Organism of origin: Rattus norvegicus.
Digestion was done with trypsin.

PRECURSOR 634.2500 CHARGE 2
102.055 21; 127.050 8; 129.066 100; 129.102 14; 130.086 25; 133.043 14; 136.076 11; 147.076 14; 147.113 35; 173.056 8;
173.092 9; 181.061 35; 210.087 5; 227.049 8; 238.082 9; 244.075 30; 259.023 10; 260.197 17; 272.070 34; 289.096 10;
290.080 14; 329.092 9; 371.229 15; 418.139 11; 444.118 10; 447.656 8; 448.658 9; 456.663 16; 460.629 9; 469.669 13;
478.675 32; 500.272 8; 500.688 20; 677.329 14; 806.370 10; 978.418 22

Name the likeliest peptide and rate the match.
EC[+57.0215]GDEC[+57.0215]QELK 0.99

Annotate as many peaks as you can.
147.11 = y(1)+; 272.07 = b(2)-H2O+; 130.09 = y(1)-NH3+; 978.42 = y(8)+; 102.06 = a(1)+; 260.20 = y(2)+; 371.23 = y(3)-H2O+; 133.04 = imm. C(cam); 677.33 = y(5)+; 129.10 = y(1)-H2O+; 290.08 = b(2)+; 418.14 = int. EC[+57.0215]Q; 806.37 = y(6)+; 444.12 = b(4)-H2O+; 329.09 = b(3)-H2O+; 500.27 = y(4)-NH3+

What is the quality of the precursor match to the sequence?
The calculated value is m/z 634.2501, and the resulting error is -0.2 ppm.

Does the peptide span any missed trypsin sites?
None present.

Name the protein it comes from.
Odorant-binding protein (Obp1f, P08937), residues 59 to 68.

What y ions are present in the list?
y1, y2, y5, y6 and y8.